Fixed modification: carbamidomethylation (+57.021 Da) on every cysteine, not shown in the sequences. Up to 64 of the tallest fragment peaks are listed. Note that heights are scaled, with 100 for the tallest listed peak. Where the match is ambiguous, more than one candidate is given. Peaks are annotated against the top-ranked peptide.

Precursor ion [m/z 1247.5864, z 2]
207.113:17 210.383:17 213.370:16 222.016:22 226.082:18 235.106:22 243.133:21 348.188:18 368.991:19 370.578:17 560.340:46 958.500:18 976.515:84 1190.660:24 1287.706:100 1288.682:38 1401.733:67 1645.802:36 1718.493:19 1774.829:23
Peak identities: 560.340 [y5], 976.515 [y9], 1190.660 [y11], 1287.706 [y12], 1401.733 [y13], 1645.802 [y15], 1774.829 [y16], 235.106 [b2], 348.188 [b3], 958.500 [y9-H2O], 207.113 [a2], 243.133 [int. LE]
Proposed sequence: AYLENEEEDNPTIGDMIGDKLK
Confidence in the match: 90%
Modified residues: none; Calculated mass: 2493.1581 Da; Precursor error: +0.1 ppm; Intensity explained: 74%; Bond coverage: 9 of 21; Order taken from the database: A1-Y2, E4-E6, E8-D9, T12-I13, G14-I17, G18-K22

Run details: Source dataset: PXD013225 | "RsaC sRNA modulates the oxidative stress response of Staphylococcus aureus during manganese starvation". Organism(s): Staphylococcus aureus. The sample: material: cytoplasmic proteins; method: label-free nanoLC-MS/MS. Enzyme used for proteolysis: trypsin.